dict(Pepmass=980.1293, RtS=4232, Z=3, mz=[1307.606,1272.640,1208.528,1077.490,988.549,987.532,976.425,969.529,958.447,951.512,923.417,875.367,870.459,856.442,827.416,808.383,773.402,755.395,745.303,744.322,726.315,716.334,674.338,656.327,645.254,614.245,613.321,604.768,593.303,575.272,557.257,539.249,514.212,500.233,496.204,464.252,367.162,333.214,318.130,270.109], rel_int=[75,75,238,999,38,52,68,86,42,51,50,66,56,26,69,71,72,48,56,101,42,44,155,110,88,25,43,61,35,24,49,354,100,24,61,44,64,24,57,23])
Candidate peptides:
1. TTDVTGVVTLPEGTEMVMPGDNTEMSVK | 0.90
Modifications: none | Formula: C122H204N30O47S3 | Matched intensity: 79% | Backbone bonds with an ion: 13 of 27 | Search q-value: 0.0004 | Measured neutral mass: 2937.366 Da | Residues the ladder does not order: T1-D3, V4-G6, T9-L10, P11-M16, P19-G20, N22-T23, S26-K28
Labelled peaks: int PGD at 270.109 | b3+ at 318.130 | y3+ at 333.214 | y4+ at 464.252 | b5-H2O+ at 500.233 | int PEGTE at 514.212 | y10++ at 539.249 | b6-H2O+ at 557.257 | b6+ at 575.272 | y5+ at 593.303 | y11++ at 604.768 | int PGDNTE at 614.245 | int PEGTEM at 645.254 | b7-H2O+ at 656.327 | b7+ at 674.338 | b8-H2O+ at 755.395 | b8+ at 773.402 | y7+ at 808.383 | b9-H2O+ at 856.442 | y8+ at 923.417 | b10-H2O+ at 969.529 | y18++ at 976.425 | b10+ at 987.532 | y10+ at 1077.490 | y11+ at 1208.528 | y12+ at 1307.606

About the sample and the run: Digestion of the proteins employed trypsin. Instrument = Q Exactive; fragmentation = HCD.